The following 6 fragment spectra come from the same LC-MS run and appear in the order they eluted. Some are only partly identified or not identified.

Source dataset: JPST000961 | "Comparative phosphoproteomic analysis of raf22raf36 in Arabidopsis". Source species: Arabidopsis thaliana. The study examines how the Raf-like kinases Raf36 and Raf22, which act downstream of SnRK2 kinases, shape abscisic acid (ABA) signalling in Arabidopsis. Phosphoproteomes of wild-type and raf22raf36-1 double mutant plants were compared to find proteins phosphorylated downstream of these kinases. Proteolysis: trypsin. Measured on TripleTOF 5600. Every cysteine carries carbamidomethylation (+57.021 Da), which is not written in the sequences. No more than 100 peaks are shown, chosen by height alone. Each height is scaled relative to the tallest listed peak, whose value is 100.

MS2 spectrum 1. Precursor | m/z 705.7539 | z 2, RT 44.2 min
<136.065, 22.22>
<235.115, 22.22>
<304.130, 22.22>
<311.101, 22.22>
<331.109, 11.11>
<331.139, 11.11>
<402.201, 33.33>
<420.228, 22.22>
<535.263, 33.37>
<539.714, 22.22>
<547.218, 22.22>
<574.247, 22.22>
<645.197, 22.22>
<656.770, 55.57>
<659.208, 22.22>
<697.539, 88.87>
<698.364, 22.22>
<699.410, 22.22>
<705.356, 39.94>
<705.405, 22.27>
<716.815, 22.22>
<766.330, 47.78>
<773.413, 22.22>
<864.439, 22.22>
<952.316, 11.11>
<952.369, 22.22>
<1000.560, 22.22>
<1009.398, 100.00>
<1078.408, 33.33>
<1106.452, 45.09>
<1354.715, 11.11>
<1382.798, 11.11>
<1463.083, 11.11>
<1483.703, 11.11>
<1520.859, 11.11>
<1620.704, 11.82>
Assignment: SFS[Phospho]GGECADWSK 80% / S[Phospho]FSGGECADWSK 10%
Matched peaks (best match): {"1009.398": "y9", "656.770": "precursor-H3PO4²⁺", "766.330": "y6", "535.263": "y4", "1078.408": "y10-H3PO4", "235.115": "b2", "304.130": "b3-H3PO4", "420.228": "y3", "539.714": "y10-H3PO4²⁺", "547.218": "b6-H3PO4", "645.197": "b6", "952.369": "y8"}

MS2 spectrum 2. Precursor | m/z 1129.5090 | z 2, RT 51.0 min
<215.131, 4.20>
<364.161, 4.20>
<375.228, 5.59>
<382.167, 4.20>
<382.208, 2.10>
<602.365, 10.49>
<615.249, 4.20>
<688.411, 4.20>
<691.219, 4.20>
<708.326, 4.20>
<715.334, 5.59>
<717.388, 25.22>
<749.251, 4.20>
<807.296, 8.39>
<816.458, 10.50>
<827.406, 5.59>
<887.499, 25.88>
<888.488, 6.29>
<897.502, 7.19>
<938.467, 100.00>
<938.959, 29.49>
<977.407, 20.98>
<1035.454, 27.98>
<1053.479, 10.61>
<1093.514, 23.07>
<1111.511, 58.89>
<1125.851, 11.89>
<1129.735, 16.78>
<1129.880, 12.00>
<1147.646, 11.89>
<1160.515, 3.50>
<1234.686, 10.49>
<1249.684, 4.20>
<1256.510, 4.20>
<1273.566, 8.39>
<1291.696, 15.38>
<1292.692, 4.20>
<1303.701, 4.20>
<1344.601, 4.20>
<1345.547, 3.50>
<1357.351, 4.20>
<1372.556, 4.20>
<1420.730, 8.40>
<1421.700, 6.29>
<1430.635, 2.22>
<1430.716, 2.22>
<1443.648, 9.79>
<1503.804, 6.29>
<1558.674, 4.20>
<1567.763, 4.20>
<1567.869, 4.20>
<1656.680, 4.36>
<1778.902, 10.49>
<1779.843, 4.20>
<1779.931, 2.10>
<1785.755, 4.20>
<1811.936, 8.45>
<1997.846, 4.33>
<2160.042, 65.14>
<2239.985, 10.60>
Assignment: S[Phospho]GSAPPNM[Oxidation]EGSFLAVDNLLSR 80% / SGS[Phospho]APPNM[Oxidation]EGSFLAVDNLLSR 15%
Matched peaks (best match): {"938.467": "y17²⁺", "887.499": "y8", "717.388": "y6", "1291.696": "y12", "1147.646": "y10", "816.458": "y7", "602.365": "y5", "1234.686": "y11", "1778.902": "y16", "1443.648": "b15-H3PO4", "1811.936": "y17-CH4SO", "1420.730": "y13", "1273.566": "b13-H3PO4", "375.228": "y3", "1656.680": "b16", "382.167": "b5-H3PO4", "1292.692": "y12 iso1", "1344.601": "b14-H3PO4", "1558.674": "b16-H3PO4", "1567.763": "y14"}

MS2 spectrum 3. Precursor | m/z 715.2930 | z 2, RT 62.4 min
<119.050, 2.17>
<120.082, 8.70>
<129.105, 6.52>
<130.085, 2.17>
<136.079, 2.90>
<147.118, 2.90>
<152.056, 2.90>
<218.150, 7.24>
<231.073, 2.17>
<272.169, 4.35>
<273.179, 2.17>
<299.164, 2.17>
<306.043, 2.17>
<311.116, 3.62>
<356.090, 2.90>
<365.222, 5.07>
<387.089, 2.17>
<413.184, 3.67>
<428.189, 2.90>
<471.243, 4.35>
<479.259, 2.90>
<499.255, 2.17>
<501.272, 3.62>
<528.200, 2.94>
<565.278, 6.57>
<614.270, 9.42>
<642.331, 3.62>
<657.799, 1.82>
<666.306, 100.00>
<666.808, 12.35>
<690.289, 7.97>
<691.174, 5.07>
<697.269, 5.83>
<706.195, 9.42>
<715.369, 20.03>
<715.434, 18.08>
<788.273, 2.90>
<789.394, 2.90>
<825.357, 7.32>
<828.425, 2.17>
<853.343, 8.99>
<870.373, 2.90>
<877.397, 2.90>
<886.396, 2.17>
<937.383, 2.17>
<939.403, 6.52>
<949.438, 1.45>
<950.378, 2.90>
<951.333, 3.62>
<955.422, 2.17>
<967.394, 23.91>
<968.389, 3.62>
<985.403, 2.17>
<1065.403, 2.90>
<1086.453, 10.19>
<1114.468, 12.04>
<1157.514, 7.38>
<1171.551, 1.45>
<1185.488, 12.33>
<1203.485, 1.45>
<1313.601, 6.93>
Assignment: SDS[Phospho]RDFYNFAK 98%
Molecular formula: C60H85N16O23P; Calculated monoisotopic mass: 1428.5711 Da; Mass error: +0.2 ppm
Matched peaks: {"666.306": "precursor-H3PO4²⁺", "967.394": "b8-H3PO4", "666.808": "precursor-H3PO4²⁺ iso1", "1185.488": "b10-H3PO4", "1114.468": "b9-H3PO4", "614.270": "y9²⁺", "853.343": "b7-H3PO4", "120.082": "immonium F", "690.289": "b6-H3PO4", "218.150": "y2", "565.278": "y9-H3PO4²⁺", "129.105": "y1-H2O", "365.222": "y3", "642.331": "y5", "951.333": "b7", "968.389": "b8-H3PO4 iso1", "136.079": "immonium Y", "428.189": "b4-H3PO4", "479.259": "y4", "788.273": "b6", "789.394": "y6", "130.085": "y1-NH3", "886.396": "y7-H2O"}

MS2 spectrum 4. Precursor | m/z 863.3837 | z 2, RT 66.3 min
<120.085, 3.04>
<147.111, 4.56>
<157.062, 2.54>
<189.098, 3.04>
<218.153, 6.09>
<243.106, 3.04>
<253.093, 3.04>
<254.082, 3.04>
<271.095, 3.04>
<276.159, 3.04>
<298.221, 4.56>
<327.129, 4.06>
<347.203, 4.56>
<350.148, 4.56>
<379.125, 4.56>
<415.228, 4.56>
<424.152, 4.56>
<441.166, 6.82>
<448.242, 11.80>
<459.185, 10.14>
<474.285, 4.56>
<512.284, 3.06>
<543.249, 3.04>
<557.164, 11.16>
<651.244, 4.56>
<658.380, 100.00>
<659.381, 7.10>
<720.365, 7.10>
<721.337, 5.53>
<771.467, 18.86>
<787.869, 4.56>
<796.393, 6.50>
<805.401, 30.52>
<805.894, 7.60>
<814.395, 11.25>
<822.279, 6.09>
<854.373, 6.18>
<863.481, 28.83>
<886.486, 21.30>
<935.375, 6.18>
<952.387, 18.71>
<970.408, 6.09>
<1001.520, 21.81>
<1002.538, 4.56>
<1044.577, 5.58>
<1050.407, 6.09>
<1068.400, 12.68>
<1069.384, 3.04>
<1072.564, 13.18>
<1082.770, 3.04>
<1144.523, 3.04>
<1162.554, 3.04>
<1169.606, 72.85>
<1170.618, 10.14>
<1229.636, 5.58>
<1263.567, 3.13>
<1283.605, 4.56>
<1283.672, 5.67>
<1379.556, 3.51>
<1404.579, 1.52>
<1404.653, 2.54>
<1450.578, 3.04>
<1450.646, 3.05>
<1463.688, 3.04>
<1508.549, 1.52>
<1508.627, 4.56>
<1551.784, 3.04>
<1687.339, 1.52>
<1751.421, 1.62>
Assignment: STSS[Phospho]NPADDIPLTEAK 75% / STS[Phospho]SNPADDIPLTEAK 15% / S[Phospho]TSSNPADDIPLTEAK 5%
Matched peaks (best match): {"658.380": "y6", "1169.606": "y11", "1001.520": "y9", "886.486": "y8", "771.467": "y7", "1072.564": "y10", "1068.400": "b10", "448.242": "y4", "814.395": "precursor-H3PO4²⁺", "557.164": "b5", "459.185": "b5-H3PO4", "1170.618": "y11 iso1", "659.381": "y6 iso1", "720.365": "y14-H3PO4²⁺", "854.373": "precursor-H2O²⁺", "218.153": "y2", "822.279": "b8-H2O", "970.408": "b10-H3PO4", "1283.672": "y12", "147.111": "y1", "1508.627": "b14", "1379.556": "b13", "1450.646": "y13"}

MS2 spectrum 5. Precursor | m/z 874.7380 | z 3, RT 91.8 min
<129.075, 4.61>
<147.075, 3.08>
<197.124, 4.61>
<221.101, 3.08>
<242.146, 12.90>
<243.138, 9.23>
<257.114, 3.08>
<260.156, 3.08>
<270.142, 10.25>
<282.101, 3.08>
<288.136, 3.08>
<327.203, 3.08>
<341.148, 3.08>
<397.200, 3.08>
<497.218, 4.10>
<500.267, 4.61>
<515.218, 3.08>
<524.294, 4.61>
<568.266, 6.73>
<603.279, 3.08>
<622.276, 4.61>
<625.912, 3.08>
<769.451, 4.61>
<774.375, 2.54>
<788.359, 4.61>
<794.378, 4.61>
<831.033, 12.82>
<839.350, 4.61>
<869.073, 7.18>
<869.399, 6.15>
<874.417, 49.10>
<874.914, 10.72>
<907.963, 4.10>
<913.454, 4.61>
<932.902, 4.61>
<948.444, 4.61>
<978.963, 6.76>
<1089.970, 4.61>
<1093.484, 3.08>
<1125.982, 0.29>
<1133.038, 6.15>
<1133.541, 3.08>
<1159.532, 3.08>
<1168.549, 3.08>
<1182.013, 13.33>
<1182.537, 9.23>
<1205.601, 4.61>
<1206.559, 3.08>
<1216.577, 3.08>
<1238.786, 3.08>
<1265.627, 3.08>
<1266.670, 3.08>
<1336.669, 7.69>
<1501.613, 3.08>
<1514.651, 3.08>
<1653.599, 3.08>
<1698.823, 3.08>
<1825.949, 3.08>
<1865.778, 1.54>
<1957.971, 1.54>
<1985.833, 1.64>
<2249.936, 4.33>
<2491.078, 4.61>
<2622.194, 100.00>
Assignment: LSS[Phospho]PNSPGSNHQAGSSQHPDLALQL 40% / LSSPNS[Phospho]PGSNHQAGSSQHPDLALQL 40% / LS[Phospho]SPNSPGSNHQAGSSQHPDLALQL 10%
Matched peaks (best match): {"1182.013": "b23²⁺", "242.146": "y2-H2O", "270.142": "b3-H3PO4", "243.138": "y2-NH3", "1336.669": "y13", "869.073": "precursor-NH3³⁺", "978.963": "y19²⁺", "568.266": "b6-H3PO4", "1133.038": "b23-H3PO4²⁺", "769.451": "y7", "1089.970": "b21²⁺", "2491.078": "b24", "2249.936": "b22", "260.156": "y2", "1133.541": "b23-H3PO4²⁺ iso1", "1265.627": "y12", "1501.613": "b15", "1698.823": "y16-NH3"}

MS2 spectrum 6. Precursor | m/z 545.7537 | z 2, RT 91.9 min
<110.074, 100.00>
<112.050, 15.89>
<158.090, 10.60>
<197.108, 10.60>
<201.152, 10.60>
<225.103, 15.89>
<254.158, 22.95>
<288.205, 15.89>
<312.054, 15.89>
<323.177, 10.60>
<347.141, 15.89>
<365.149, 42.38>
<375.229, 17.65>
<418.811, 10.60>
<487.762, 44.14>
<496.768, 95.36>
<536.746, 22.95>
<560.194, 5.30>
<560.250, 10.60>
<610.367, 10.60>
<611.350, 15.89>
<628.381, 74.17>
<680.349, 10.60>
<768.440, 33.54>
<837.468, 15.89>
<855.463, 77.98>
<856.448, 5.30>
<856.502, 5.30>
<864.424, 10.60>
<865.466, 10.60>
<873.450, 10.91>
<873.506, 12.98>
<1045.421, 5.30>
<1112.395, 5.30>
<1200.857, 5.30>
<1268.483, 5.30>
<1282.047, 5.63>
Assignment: HSAS[Phospho]PGVSIR 98%
Molecular formula: C42H72N15O17P; Calculated monoisotopic mass: 1089.4968 Da; Mass error: -3.6 ppm
Matched peaks: {"110.074": "immonium H", "496.768": "precursor-H3PO4²⁺", "855.463": "y9-H3PO4", "628.381": "y6", "768.440": "y8-H3PO4", "536.746": "precursor-H2O²⁺", "375.229": "y3", "288.205": "y2", "611.350": "y6-NH3", "158.090": "y1-NH3", "610.367": "y6-H2O", "560.194": "b5"}